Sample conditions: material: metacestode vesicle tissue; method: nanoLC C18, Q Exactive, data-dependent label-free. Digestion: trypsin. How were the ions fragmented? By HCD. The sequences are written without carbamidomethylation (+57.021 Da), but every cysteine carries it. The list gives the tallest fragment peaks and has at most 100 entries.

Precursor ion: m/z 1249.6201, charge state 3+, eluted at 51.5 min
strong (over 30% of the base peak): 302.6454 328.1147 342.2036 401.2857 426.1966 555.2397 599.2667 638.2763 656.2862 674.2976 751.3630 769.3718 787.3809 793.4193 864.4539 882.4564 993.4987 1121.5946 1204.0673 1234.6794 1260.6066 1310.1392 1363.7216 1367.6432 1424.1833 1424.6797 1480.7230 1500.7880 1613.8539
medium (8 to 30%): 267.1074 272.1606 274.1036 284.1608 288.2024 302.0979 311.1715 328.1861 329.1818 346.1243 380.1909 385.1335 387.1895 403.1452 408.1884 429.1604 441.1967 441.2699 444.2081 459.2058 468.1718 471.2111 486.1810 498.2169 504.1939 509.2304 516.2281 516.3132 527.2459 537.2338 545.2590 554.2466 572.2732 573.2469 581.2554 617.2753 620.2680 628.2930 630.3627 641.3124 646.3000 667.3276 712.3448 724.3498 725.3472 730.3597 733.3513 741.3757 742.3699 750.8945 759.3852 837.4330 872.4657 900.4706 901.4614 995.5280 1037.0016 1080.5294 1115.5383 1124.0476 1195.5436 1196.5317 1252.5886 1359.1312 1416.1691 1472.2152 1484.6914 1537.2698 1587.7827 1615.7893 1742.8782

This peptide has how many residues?
Length: 33 residues.

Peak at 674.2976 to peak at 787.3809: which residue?
Difference 113.0833, in line with leucine or isoleucine (L/I) (residue mass 113.0841).

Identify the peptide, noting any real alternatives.
1) GLGTDETILIDVICSSSNEEIHELKEAYNDILR, 99%

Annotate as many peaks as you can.
267.1074  internal HE
272.1606  internal LGT
274.1036  internal GTD
288.2024  y2
311.1715  b4-H2O
328.1147  internal TDE-H2O
328.1861  internal IDV
329.1818  b4
342.2036  internal LID
346.1243  internal TDE
380.1909  internal EIH
387.1895  internal LGTD
401.2857  y3
403.1452  internal GTDE
426.1966  b5-H2O
441.2699  internal LIDV
444.2081  b5
459.2058  internal DETI
516.3132  y4
545.2590  a6
555.2397  b6-H2O
573.2469  b6
630.3627  y5
646.3000  a7
656.2862  b7-H2O
674.2976  b7
742.3699  y12-NH3^2
750.8945  y12^2
759.3852  a8
769.3718  b8-H2O
787.3809  b8
793.4193  y6
864.4539  y7
872.4657  a9
882.4564  b9-H2O
900.4706  b9
993.4987  y8
995.5280  b10-H2O
1037.0016  y17^2
1080.5294  y18^2
1115.5383  y19-NH3^2
1121.5946  y9
1124.0476  y19^2
1195.5436  y20-NH3^2
1204.0673  y20^2
1234.6794  y10
1260.6066  y21^2
1310.1392  y22^2
1359.1312  y23-NH3^2
1363.7216  y11
1367.6432  y23^2
1424.1833  y24^2
1424.6797  y24^2 isotope
1472.2152  y25-NH3^2
1480.7230  y25^2
1537.2698  y26^2
1587.7827  b15
1613.8539  y13

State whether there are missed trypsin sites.
1 found, after K25.